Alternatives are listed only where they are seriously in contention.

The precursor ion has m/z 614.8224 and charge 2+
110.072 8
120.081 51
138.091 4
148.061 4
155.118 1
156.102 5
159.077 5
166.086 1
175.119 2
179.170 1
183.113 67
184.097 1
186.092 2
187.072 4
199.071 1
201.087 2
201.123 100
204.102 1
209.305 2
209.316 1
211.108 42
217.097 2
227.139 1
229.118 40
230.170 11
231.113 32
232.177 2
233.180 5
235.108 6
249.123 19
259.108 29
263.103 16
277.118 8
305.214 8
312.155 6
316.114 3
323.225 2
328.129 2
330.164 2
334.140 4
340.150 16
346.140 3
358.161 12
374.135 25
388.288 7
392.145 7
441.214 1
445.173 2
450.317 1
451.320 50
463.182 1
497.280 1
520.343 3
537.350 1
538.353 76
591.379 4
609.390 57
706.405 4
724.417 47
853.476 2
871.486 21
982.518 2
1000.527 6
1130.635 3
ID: EVEFDASK[TMTpro]
Confidence: 99%
Calculated monoisotopic mass: 1227.6308 Da
Mass error: -0.4 ppm
Cleavages seen: 6 of 7
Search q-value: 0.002
Species: Homo sapiens
Interpreted peaks:
201.123	a2
538.353	y2
609.390	y3
120.081	Imm-F
451.320	y1
724.417	y4
211.108	b2-H2O
229.118	b2
259.108	int(EF-H2O)
374.135	int(EFD-H2O)
871.486	y5
249.123	int(EF-CO)
340.150	b3-H2O
263.103	int(FD)
358.161	b3
305.214	cleaved tag
277.118	int(EF)
392.145	int(EFD)
1000.527	y6
235.108	int(FD-CO)
159.077	int(AS)
187.072	int(DA)
706.405	y4-H2O
334.140	int(FDA)
591.379	y3-H2O
520.343	y2-H2O
982.518	y6-H2O
330.164	a3
853.476	y5-H2O
463.182	int(EFDA)

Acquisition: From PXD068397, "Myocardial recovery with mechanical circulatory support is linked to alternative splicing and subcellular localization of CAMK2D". Taxonomy: Homo sapiens. Proteins were digested with trypsin. The data come from Q Exactive HF-X. Fragment peaks have been charge-reduced to 1+ wherever their charge could be determined.